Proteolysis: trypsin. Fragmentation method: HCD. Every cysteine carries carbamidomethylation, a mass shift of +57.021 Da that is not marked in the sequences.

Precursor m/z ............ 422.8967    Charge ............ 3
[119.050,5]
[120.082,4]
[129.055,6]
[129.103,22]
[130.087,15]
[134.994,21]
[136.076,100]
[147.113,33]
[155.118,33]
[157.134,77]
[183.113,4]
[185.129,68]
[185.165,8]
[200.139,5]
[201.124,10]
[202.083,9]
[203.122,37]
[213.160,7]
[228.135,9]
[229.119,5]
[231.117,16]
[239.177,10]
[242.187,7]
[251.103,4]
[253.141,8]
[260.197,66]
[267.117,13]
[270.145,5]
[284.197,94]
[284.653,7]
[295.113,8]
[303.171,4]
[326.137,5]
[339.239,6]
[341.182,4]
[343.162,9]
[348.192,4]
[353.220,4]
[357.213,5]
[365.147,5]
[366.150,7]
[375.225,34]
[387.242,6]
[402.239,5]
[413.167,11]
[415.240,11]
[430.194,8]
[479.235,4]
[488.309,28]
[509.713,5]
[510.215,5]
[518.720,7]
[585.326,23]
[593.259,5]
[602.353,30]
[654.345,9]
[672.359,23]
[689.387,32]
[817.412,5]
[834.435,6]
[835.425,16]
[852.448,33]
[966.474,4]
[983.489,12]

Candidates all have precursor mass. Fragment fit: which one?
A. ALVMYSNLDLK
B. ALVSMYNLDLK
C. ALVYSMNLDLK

ALVMYSNLDLK, labeled A.

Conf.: almost certain
Fragment assignments: 136.08 [immonium Y]; 284.20 [b3]; 157.13 [a2]; 185.13 [b2]; 260.20 [y2]; 203.12 [internal VM-CO]; 375.23 [y3]; 147.11 [y1]; 852.45 [y7]; 689.39 [y6]; 602.35 [y5]; 488.31 [y4]; 672.36 [y6-NH3]; 585.33 [y5-NH3]; 129.10 [y1-H2O]; 231.12 [internal VM]; 835.43 [y7-NH3]; 130.09 [y1-NH3]; 267.12 [internal MY-CO]; 983.49 [y8]; 415.24 [b4]; 201.12 [internal LD-CO]; 228.14 [internal NL]; 343.16 [internal NLD]; 202.08 [internal SN]; 185.17 [internal LV-CO]; 430.19 [internal SNLD]; 295.11 [internal MY]; 242.19 [y2-H2O]; 213.16 [internal LV]; 834.44 [y7-H2O]; 387.24 [a4]; 200.14 [internal NL-CO]; 357.21 [y3-H2O]; 229.12 [internal LD]; 365.15 [internal YSN]; 251.10 [internal YS]